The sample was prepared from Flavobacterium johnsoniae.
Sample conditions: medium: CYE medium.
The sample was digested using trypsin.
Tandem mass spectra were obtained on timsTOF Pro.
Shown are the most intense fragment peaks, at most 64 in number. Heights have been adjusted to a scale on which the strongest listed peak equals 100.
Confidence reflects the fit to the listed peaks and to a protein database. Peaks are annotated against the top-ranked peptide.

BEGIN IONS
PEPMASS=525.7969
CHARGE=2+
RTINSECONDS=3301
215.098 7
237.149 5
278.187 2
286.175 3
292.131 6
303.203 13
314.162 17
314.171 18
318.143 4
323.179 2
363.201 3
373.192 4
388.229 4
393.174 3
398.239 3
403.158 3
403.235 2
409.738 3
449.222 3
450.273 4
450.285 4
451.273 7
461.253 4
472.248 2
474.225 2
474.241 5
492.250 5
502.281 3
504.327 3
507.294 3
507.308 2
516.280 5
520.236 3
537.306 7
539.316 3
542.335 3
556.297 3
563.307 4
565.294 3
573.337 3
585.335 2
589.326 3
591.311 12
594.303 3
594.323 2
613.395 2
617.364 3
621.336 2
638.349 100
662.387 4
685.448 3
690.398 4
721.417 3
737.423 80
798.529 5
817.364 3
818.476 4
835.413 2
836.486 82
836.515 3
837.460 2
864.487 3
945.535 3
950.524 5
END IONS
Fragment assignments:
ion	m/z
y3	303.203
y4	450.273
y5	537.306
y6	638.349
y7	737.423
y8	836.486
b2	215.098
b3	314.171
y6-NH3	621.336
y8-H2O	818.476
y8-H2O^2	409.738
a3	286.175
internal SFG	292.131
internal TSFG	393.174
Plausible peptides:
1) DVVVTSFGVK (very high)
Modified residues: none | Chemical formula: C48H79N11O15 | Monoisotopic mass: 1049.5757 Da | Mass error: +3.4 ppm | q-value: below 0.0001